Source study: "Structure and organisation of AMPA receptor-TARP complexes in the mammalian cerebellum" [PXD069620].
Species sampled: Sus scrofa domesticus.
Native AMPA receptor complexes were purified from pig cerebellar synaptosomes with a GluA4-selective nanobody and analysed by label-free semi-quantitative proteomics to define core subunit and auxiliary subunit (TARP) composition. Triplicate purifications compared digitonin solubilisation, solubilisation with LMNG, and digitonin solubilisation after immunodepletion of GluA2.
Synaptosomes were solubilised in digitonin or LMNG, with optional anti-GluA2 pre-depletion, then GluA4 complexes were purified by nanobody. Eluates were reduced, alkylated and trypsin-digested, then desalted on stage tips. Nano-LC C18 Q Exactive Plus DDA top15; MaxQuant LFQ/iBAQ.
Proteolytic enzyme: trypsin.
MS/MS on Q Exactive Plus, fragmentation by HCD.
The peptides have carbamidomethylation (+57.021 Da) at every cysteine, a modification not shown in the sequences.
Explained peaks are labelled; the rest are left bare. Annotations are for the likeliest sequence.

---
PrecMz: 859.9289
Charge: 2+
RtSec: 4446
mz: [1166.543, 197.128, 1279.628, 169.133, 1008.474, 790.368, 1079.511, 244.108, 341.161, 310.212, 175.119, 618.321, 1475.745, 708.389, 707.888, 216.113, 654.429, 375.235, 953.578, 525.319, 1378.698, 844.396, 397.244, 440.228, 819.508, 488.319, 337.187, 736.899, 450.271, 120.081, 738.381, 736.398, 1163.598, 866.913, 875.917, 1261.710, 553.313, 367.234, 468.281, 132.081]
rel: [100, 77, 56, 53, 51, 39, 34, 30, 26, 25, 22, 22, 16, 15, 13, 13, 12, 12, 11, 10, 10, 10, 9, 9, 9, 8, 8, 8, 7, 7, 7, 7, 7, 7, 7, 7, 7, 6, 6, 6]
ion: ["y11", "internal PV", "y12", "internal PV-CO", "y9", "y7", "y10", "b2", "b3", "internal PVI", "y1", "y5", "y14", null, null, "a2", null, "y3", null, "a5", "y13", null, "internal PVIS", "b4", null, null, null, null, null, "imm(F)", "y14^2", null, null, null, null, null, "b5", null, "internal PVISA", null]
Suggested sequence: GWPVISAFAGDQDVTR
Estimated confidence: 0.99
Other candidates: none
Chemical formula: C77H115N21O24
Error: +0.5 ppm
Explained intensity: 81%
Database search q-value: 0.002
From protein: Cerebellin 1 precursor (CBLN1, A8S2B8)
Position in protein: 135-150
Observed mass: 1717.843 Da
Order not fixed by the main ion series: G1-W2, F8-A9, G10-D11, Q12-D13, V14-T15